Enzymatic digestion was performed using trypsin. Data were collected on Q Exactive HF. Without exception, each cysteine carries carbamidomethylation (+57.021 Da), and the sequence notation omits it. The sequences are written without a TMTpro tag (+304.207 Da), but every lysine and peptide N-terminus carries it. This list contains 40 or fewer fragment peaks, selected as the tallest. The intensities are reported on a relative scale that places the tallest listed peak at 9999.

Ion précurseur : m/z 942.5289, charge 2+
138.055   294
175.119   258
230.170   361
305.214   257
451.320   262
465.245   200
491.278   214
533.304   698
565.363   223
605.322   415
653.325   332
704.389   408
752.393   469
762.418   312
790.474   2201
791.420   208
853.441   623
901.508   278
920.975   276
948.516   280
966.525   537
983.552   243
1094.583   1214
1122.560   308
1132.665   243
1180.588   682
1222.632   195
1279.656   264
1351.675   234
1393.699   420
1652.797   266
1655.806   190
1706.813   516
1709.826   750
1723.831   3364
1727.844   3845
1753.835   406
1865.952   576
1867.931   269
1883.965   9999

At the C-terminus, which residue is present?
Lysine, written K.

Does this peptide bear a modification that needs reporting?
No modifications to list.

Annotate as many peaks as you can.
tag ion: 305.214
y1: 451.320
b1: 465.245
y2: 565.363
b3: 653.325
b4: 752.393
y5: 790.474
b5: 853.441
y6-17: 901.508
b6-18: 948.516
b6: 966.525
b7: 1094.583
y8: 1132.665

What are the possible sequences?
CTSVTLQPGANK (secure)
Probably co-isolated: GENVSTTEVEGTLSR, charge 2, m/z 941.99; its peaks: y1 175.119, b2 491.278, y5 533.304, b3 605.322, b4 704.389, b5 791.420, b8 1122.560